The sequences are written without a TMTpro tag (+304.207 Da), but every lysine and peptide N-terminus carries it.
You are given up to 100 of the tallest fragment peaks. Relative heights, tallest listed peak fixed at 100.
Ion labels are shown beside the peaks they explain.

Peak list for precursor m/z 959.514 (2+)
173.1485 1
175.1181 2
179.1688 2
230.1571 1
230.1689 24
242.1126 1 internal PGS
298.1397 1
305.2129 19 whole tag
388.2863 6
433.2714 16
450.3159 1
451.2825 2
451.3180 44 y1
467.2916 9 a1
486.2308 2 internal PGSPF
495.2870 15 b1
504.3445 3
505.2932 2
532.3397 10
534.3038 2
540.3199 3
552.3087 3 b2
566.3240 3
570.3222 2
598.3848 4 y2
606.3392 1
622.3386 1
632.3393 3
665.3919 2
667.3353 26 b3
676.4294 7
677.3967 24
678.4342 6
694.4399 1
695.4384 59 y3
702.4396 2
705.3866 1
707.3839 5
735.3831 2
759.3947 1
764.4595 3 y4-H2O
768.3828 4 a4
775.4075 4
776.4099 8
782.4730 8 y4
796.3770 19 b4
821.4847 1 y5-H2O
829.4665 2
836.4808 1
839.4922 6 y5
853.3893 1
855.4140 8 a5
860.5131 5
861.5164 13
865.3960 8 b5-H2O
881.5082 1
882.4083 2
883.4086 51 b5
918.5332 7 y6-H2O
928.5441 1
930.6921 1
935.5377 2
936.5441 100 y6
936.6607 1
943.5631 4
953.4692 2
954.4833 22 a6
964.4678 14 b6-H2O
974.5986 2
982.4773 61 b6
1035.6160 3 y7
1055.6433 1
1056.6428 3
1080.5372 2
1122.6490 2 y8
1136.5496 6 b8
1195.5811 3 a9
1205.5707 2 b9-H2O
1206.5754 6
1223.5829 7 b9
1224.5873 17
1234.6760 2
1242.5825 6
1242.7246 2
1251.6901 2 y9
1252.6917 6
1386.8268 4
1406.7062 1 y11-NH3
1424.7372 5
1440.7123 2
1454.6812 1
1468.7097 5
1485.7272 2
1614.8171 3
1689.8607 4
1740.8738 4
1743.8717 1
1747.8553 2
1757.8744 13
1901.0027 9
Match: W[+3.9949]GDESVPGSPFK, 90%
Elemental formula: C75[13C]14H134N16[15N]4O26; Monoisotopic mass: 1917.0129 Da; Precursor neutral mass: 1917.013 Da; Stretches of unproven order: none

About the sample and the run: Organism(s): Mus musculus. Sample details: strain: C57BL/6J; genotype: wild type; mixed in run: ages 6, 15, 24 and 30 months. The digestion used trypsin. MS/MS acquired on Orbitrap Fusion Lumos.